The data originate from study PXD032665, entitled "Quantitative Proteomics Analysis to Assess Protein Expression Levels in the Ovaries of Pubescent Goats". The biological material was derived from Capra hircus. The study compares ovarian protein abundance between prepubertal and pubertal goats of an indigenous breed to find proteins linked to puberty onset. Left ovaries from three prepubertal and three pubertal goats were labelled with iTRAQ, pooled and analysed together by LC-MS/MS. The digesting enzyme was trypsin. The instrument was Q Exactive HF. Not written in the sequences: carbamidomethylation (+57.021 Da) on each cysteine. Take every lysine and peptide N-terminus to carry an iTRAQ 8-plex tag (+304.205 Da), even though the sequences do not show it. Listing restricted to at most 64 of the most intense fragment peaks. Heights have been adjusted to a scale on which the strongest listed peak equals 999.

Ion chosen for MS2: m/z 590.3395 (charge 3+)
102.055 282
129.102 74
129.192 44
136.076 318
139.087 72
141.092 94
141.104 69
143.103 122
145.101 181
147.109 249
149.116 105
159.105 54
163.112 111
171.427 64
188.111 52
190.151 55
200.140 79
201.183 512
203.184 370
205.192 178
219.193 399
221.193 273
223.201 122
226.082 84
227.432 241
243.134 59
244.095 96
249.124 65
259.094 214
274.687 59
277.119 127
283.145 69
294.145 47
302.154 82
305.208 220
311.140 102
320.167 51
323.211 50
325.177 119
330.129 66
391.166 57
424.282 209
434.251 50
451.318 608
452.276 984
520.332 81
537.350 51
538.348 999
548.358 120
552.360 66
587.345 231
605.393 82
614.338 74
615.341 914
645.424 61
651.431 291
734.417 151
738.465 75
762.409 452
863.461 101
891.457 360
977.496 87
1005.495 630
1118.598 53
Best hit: FYFENLLSK [almost certain, 99%]
Chemical formula: C71[13C]14H129N17[15N]2O21
Calculated mass: 1768.0021 Da
Error: -3.1 ppm
Bond coverage: 8 of 8
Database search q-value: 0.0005
Measured neutral mass: 1767.997 Da
Order not fixed by the main ion series: none
Ions assigned:
538.348 y2
452.276 b1
615.341 b2
1005.495 b5
451.318 y1
762.409 b3
891.457 b4
136.076 Imm-Y
651.431 y3
102.055 Imm-E
587.345 a2
424.282 a1
734.417 a3
277.119 internal FE
311.140 internal YF
863.461 a4
977.496 a5
520.332 y2-H2O
283.145 internal YF-CO
249.124 internal FE-CO